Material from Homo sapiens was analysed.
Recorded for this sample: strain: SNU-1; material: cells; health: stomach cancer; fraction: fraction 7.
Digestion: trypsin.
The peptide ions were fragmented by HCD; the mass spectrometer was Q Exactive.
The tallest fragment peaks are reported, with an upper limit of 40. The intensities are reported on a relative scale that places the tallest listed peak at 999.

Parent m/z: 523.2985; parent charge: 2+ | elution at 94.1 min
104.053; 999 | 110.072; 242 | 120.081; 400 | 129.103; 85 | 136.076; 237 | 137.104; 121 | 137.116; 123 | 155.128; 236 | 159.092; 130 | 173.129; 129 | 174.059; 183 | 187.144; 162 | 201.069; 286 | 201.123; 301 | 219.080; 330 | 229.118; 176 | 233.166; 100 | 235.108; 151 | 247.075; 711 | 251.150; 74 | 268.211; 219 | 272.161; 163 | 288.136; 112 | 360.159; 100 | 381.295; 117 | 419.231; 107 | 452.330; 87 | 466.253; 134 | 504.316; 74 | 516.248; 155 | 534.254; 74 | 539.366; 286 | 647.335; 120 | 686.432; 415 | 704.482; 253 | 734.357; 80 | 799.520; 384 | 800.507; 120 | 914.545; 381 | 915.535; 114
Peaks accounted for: 104.053 immonium M; 120.081 immonium F; 137.116 y1-H2O+; 155.128 y1+; 201.123 DL-CO internal; 219.080 a2+; 229.118 DL internal; 235.108 FS internal; 247.075 b2+; 268.211 y2+; 272.161 SAL internal; 360.159 b3+; 381.295 y3+; 419.231 LFSA internal; 452.330 y4+; 539.366 y5+; 686.432 y6+; 799.520 y7+; 914.545 y8+
Potential peptides: {"MDLFSALIK[Label:13C(6)15N(2)]": "almost certain"}
Modified residues: a heavy SILAC label on K9; Formula: C42[13C]6H80N8[15N]2O13S; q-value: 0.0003; Source protein: (E3-independent) E2 ubiquitin-conjugating enzyme (UBE2O, Q9C0C9); Protein's organism: Homo sapiens; Neutral mass: 1044.582 Da; Order not fixed by the main ion series: none